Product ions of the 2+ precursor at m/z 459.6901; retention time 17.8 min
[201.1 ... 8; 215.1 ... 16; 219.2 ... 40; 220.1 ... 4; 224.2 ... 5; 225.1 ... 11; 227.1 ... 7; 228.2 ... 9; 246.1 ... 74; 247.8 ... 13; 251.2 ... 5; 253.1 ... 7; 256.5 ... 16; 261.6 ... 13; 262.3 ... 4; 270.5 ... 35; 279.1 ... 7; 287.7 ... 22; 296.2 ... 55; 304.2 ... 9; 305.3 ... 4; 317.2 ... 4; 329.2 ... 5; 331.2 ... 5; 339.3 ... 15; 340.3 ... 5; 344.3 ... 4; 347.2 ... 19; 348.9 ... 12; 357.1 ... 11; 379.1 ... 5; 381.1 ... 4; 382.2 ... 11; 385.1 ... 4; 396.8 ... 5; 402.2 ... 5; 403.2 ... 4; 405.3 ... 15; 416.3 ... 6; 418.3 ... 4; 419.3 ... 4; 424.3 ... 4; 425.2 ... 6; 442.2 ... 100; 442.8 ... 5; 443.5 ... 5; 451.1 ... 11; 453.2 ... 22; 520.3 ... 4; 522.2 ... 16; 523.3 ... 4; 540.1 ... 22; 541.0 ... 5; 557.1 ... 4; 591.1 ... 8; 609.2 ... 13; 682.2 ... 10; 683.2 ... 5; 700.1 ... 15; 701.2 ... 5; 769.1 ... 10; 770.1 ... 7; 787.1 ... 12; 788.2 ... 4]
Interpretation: HSNNSC(+57.02)SL
Confidence: 99%
Modified residues: carbamidomethylation on C6 | Chemical formula: C34H55N13O15S | Calculated mass: 917.3661 Da | Bond coverage: 6 of 7 | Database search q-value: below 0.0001 | Taxon: Bacillus subtilis | Order taken from the database: H1-S2
Fragment annotation: 219.2 y2, 379.1 y3, 225.1 b2, 339.3 b3, 453.2 b4, 540.1 b5, 270.5 b5^2, 700.1 b6, 787.1 b7, 201.1 y2-H2O, 522.2 b5-H2O, 682.2 b6-H2O, 769.1 b7-H2O, 541.0 b5 13C, 701.2 b6 13C, 788.2 b7 13C

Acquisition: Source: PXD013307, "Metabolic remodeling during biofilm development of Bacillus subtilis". The sample is from Bacillus subtilis subsp. subtilis NCIB 3610 = ATCC 6051 = DSM 10. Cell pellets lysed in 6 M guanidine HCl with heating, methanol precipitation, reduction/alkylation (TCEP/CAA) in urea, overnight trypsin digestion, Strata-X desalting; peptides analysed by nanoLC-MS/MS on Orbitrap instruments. Digestion: trypsin. These are HCD spectra. Fragments were measured at unit resolution, so match them within 0.5 m/z.